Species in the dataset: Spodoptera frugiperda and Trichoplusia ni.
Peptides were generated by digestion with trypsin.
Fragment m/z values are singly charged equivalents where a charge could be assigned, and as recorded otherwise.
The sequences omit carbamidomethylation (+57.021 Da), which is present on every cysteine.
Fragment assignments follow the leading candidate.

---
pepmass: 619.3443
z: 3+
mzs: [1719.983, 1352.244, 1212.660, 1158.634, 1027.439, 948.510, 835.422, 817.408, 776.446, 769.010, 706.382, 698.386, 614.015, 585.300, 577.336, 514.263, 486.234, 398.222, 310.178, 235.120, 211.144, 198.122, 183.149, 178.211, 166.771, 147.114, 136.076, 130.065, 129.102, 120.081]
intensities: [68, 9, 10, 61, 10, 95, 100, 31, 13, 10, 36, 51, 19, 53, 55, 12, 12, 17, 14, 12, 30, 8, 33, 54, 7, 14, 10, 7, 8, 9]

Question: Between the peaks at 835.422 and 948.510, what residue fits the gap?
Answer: The difference is 113.088, which corresponds to leucine or isoleucine (L/I), residue mass 113.084.

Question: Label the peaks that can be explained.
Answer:
147.114: y1
310.178: y2
577.336: y5
706.382: y6
835.422: y7
948.510: y8
1158.634: y10
514.263: b5
585.300: b6
698.386: b7
129.102: y1-H2O
817.408: y7-H2O
183.149: internal LP-CO
211.144: internal LP
136.076: imm(Y)

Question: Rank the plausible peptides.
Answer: VSAQQALPLIEEGPLYK - very strong

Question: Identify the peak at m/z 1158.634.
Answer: Peak at m/z 1158.634, assigned y10: the last 10 residues (PLIEEGPLYK), charge 1+.

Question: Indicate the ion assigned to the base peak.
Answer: m/z 835.422 is labelled y7, which refers to the last 7 residues (EEGPLYK), charge 1+.

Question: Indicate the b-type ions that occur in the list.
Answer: b5, b6 and b7.

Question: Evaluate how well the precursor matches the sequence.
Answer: Theoretical m/z = 619.3436, thus error = +1.1 ppm.